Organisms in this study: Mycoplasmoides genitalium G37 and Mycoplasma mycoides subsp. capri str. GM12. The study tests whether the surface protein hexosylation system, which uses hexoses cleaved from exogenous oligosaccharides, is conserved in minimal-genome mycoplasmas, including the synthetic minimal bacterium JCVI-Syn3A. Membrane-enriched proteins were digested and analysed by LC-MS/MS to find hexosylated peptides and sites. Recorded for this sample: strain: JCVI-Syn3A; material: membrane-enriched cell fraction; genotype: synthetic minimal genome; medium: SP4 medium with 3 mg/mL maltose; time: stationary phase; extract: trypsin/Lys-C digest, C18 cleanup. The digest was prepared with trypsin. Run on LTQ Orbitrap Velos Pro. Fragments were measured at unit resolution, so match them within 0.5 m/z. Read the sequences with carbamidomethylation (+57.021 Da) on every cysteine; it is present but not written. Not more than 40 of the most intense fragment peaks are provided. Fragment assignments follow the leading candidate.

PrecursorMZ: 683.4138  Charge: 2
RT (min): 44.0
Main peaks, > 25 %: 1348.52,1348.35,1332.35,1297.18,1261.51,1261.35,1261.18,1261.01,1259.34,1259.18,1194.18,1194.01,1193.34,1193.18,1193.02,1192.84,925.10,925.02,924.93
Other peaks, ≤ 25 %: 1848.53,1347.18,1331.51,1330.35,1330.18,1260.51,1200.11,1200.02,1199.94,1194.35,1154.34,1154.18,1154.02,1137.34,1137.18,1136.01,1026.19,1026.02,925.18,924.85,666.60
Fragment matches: 925.02 y8, 1026.02 y9 +T, 1154.02 y10 +Q, 1136.01 y10-18
Proposed peptide: VIQTPTNKPVIR
Certainty: probable
Not ruled out: nothing close
Modified residues: none
Formula: C61H108N18O17
Error: -0.7 ppm
Matched intensity: 7%
Bond coverage: 3 of 11
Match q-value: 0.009
Protein: Protein translocase subunit SecA (secA, Q6MUE3)
Location: 381-392
Measured neutral mass: 1364.813 Da